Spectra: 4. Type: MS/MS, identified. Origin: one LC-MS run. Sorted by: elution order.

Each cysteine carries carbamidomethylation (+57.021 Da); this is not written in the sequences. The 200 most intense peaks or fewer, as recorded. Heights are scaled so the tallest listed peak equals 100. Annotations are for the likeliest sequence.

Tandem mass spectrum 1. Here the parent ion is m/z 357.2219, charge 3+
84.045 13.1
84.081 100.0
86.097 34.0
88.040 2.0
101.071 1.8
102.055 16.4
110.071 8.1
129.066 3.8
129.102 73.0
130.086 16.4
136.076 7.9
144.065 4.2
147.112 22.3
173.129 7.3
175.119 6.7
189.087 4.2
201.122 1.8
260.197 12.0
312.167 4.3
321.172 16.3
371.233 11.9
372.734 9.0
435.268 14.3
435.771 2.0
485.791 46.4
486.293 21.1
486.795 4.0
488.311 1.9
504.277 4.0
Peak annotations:
485.791: y8^2
86.097: imm L/I
486.293: y8^2 isotope
435.268: y7^2
84.045: imm Q-NH3
173.129: a2
175.119: y1
486.795: y8^2 2nd isotope
435.771: y7^2 isotope
101.071: imm Q
201.122: b2
Proposed sequence: VTQTLRPVR, probability 0.95
Modifications: none
Formula: C46H84N16O13
Theoretical neutral mass: 1068.6404 Da
Organism: Pseudomonas putida
Neutral mass: 1068.644 Da

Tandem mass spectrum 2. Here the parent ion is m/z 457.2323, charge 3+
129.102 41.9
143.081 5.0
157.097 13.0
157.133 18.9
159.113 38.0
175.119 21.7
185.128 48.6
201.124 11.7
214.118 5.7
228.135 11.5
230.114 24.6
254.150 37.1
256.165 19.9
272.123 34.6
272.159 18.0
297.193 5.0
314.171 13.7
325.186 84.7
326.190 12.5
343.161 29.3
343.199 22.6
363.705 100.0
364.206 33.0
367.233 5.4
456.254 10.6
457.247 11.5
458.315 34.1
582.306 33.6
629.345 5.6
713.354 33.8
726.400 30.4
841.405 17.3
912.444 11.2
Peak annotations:
129.102: a2
713.354: y6
582.306: y5
175.119: y1
256.165: b3
841.405: y7
157.097: b2
228.135: internal-GVA
912.444: y8
Proposed sequence: VGVAMAQMGNVHR, probability 0.99
Modifications: none
Formula: C56H96N20O16S2
Theoretical neutral mass: 1368.6755 Da
Organism: Pseudomonas putida
Neutral mass: 1368.675 Da

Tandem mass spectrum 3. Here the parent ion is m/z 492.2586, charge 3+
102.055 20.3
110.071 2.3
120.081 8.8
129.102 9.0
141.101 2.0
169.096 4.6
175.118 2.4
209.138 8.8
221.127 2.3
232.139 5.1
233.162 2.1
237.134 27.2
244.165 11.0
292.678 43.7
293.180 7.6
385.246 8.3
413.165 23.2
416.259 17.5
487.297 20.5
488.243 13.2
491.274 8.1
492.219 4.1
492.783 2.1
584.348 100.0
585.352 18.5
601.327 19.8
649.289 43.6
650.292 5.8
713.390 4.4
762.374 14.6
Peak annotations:
584.348: y6
292.678: y6^2
649.289: b6
237.134: b2
413.165: internal-PEAD
487.297: y5
102.055: imm E
585.352: y6 isotope
416.259: y4
762.374: b7
209.138: a2
293.180: y6^2 isotope
650.292: b6 isotope
232.139: y2
169.096: internal-PA
713.390: y7
175.118: y1
110.071: imm H
141.101: internal-PA-CO
Proposed sequence: HVPEADIEPAALGR, probability 0.99
Modifications: none
Formula: C64H103N19O21
Theoretical neutral mass: 1473.7576 Da
Organism: Pseudomonas putida
Neutral mass: 1473.754 Da

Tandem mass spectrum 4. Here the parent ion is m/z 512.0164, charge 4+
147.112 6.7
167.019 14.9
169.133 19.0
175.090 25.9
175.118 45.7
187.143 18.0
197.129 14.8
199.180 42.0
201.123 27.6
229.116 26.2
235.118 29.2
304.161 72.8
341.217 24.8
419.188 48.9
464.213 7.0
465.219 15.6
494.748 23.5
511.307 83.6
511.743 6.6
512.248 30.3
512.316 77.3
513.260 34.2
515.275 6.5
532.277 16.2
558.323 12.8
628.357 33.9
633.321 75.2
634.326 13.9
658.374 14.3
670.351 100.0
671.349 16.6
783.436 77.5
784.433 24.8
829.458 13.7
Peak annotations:
670.351: b6
783.436: b7
633.321: y5
304.161: y2
419.188: y3
175.118: y1
201.123: internal-VT
229.116: internal-DL
784.433: b7 isotope
169.133: internal-PV-CO
671.349: b6 isotope
532.277: y4
197.129: internal-PV
634.326: y5 isotope
Proposed sequence: RPVTTDLLASDSGVTIDER, probability 0.90
Modifications: none
Formula: C85H145N25O33
Theoretical neutral mass: 2044.0437 Da
Organism: Pseudomonas putida
Neutral mass: 2044.036 Da

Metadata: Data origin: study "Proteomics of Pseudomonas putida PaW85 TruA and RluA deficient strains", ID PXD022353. The analysed material came from Pseudomonas putida KT2440. Proteolytic enzyme: trypsin. Instrument = LTQ Orbitrap XL.